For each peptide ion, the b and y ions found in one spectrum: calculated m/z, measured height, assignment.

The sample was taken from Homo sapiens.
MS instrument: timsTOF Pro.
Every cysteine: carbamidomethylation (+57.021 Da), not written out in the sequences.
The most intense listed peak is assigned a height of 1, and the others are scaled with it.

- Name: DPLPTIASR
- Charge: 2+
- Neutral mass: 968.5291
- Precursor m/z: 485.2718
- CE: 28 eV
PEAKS
326.171	0.245 (b3)
333.188	0.365 (y3)
547.320	0.169 (y5)
644.373	1.000 (y6)
757.457	0.344 (y7)

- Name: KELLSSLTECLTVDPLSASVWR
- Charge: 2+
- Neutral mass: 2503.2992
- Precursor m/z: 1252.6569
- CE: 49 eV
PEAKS
658.377	0.829 (b6)
771.461	0.757 (b7)
915.505	0.957 (y8)
1001.551	0.700 (b9)
1030.532	0.271 (y9)
1161.582	0.343 (b10)
1274.666	1.000 (b11)
1474.782	0.671 (b13)

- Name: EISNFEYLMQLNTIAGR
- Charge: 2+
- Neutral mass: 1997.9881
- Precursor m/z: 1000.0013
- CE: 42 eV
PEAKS
303.178	0.417 (y3)
330.166	0.364 (b3)
444.209	0.374 (b4)
517.309	0.658 (y5)
591.277	0.438 (b5)
631.352	0.476 (y6)
720.320	1.000 (b6)
744.436	0.984 (y7)
872.495	0.476 (y8)
883.383	0.417 (b7)
1003.535	0.348 (y9)
1116.619	0.262 (y10)
1279.683	0.342 (y11)
1408.725	0.059 (y12)
1482.693	0.513 (b12)
1669.837	0.406 (y14)

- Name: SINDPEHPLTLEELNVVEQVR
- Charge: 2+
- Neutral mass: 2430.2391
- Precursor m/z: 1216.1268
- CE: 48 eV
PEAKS
274.187	0.850 (y2)
527.246	0.893 (b5)
793.348	0.462 (b7)
843.468	0.839 (y7)
1085.595	1.000 (y9)
1217.616	0.871 (b11)

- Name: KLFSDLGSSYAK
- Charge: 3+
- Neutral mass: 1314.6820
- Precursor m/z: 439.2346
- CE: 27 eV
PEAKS
218.150	0.783 (y2)
242.186	0.325 (b2)
381.213	0.433 (y3)
389.255	0.275 (b3)
468.245	0.329 (y4)
476.287	0.250 (b4)
555.277	0.300 (y5)
591.314	1.000 (b5)
612.299	0.413 (y6)
704.398	0.192 (b6)
725.383	0.296 (y7)

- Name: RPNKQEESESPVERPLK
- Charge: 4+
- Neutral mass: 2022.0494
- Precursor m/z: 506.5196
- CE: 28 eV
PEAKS
513.351	0.550 (y4)
549.762	1.000 (b9++)
642.393	0.658 (y5)
741.462	0.542 (y6)
838.515	0.358 (y7)
882.437	0.975 (b15++)

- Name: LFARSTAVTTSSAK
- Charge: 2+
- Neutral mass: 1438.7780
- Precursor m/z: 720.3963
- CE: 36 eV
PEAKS
261.160	0.934 (b2)
332.197	0.421 (b3)
493.262	0.415 (y5)
594.309	0.368 (y6)
693.378	1.000 (y7)
764.415	0.460 (y8)
865.463	0.375 (y9)
952.495	0.901 (y10)

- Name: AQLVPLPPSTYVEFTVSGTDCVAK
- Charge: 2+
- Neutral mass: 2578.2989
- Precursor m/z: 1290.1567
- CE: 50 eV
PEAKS
313.187	0.989 (b3)
412.255	1.000 (b4)
477.249	0.489 (y4)
509.308	0.611 (b5)
592.276	0.339 (y5)
622.392	0.594 (b6)
719.445	0.339 (b7)
750.345	0.233 (y7)
837.377	0.289 (y8)
903.530	0.339 (b9)
1004.578	0.367 (b10)
1037.493	0.400 (y10)
1184.562	0.367 (y11)
1313.604	0.556 (y12)
1575.736	0.133 (y14)

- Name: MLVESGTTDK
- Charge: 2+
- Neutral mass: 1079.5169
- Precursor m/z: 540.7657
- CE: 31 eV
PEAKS
262.140	0.804 (y2)
363.187	0.966 (y3)
464.235	1.000 (y4)
819.392	0.831 (b8)
836.400	0.898 (y8)
949.484	0.736 (y9)

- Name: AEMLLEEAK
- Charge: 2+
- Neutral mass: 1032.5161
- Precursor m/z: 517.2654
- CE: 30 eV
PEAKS
218.150	0.444 (y2)
332.127	0.799 (b3)
347.193	0.468 (y3)
445.212	0.444 (b4)
476.235	0.580 (y4)
558.296	0.485 (b5)
589.319	0.479 (y5)
702.403	0.444 (y6)
833.444	1.000 (y7)
887.418	0.314 (b8)

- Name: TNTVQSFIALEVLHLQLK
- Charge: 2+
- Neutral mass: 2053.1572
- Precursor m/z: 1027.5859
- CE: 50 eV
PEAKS
216.098	0.597 (b2)
317.146	1.000 (b3)
388.255	0.584 (y3)
501.340	0.436 (y4)
544.273	0.577 (b5)
631.305	0.154 (b6)
638.398	0.483 (y5)
751.482	0.624 (y6)
778.373	0.356 (b7)
850.551	0.409 (y7)
979.594	0.329 (y8)
1092.678	0.289 (y9)
1163.715	0.926 (y10)
1510.899	0.423 (y13)

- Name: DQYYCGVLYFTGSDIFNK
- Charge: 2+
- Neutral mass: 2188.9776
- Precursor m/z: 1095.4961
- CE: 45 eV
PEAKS
407.156	0.548 (b3)
408.224	0.452 (y3)
570.219	0.310 (b4)
636.335	0.871 (y5)
723.367	0.645 (y6)
730.250	0.348 (b5)
780.389	0.529 (y7)
787.272	0.619 (b6)
881.436	0.381 (y8)
886.340	0.522 (b7)
999.424	0.290 (b8)
1028.505	0.600 (y9)
1162.487	0.562 (b9)
1191.568	0.258 (y10)
1304.652	1.000 (y11)
1460.742	0.206 (y13)

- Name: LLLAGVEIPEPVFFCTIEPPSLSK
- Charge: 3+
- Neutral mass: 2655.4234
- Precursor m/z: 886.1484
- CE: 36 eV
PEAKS
567.386	0.914 (b6)
628.366	0.948 (y6)
696.429	0.396 (b7)
757.409	0.414 (y7)
809.513	1.000 (b8)
870.493	0.914 (y8)
971.541	0.689 (y9)
981.008	0.422 (y17++)
1035.609	0.612 (b10)
1215.635	0.819 (y22++)
1231.730	0.896 (b12)
1278.640	0.767 (y11)